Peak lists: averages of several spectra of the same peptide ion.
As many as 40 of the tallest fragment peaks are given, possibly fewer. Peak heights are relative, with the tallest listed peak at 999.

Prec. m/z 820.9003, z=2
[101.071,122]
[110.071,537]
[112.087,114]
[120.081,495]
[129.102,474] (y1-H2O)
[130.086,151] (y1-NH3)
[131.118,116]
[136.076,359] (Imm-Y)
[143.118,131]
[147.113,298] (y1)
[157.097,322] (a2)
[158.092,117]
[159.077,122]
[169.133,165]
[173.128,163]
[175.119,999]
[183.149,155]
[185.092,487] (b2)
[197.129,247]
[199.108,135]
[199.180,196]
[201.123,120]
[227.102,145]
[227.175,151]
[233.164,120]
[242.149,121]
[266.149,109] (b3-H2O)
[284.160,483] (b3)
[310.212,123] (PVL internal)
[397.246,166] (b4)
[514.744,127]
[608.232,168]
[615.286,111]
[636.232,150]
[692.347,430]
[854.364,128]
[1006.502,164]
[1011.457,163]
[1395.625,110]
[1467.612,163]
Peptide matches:
1) SPVLLALDYNPTGDK with a potassium ion in place of a proton (+37.956 Da); the site is not settled (highly likely)
Source protein: Peptidase B (pepB, P37095) | Species: Escherichia coli

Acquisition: Sample species: Escherichia coli. Tandem mass spectra were obtained by HCD.